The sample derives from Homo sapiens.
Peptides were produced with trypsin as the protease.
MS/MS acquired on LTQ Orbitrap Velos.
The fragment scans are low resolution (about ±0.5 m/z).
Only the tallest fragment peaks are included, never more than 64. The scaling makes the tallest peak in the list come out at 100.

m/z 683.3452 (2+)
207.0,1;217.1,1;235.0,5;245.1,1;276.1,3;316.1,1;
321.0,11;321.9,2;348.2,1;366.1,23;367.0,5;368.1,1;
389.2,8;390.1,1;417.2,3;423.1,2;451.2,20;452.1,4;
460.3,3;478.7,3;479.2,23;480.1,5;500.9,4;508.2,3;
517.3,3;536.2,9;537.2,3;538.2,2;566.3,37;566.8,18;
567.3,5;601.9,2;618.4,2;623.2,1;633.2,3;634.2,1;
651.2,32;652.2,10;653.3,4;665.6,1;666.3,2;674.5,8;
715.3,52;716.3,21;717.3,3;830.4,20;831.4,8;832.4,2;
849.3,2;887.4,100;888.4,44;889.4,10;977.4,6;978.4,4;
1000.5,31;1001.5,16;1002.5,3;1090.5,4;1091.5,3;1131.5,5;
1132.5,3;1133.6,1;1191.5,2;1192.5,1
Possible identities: unknown
Measured neutral mass: 1364.676 Da